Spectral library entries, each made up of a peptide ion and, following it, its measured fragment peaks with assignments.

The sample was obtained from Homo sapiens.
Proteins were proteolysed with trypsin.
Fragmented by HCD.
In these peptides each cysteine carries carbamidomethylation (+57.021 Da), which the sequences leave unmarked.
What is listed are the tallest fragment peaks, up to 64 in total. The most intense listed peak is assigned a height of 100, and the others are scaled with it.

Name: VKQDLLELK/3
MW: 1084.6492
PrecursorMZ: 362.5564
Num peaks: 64
101.071 6 immonium Q
102.055 10 immonium E
107.049 4
110.071 7
120.081 8
127.086 5
129.066 2
129.102 100 y1-H2O
130.065 5
130.086 37 y1-NH3
136.075 10
147.113 70 y1
170.060 8
175.118 7
183.149 4
185.070 4
185.165 3
197.128 6
197.165 4
199.180 4
201.123 5
215.139 20 internal LE-CO
222.123 2
227.065 5
228.169 11 b2
236.131 15 b4²⁺
242.186 10 y2-H2O
243.133 26 internal LE
244.092 10 internal QD
251.046 18
251.664 4 y4²⁺
260.196 62 y2
270.158 8
270.664 5
278.676 18
279.206 8
326.211 3
326.711 6
355.160 4
356.224 7 b3
357.177 10 internal QDL
371.228 54 y3-H2O
372.185 10 internal KQD
382.170 5
389.239 22 y3
400.183 11
440.249 6
453.239 4 b4-H2O
454.228 5 b4-NH3
457.278 7
471.256 36 b4
485.274 13
493.797 9 y8²⁺
496.246 4
502.323 44 y4
513.265 8
539.318 4
556.346 5 a5
584.339 15 b5
615.405 5 y5
727.395 4
730.426 4 y6
841.470 2 y7-NH3
858.487 2 y7
Assignment confidence: 99%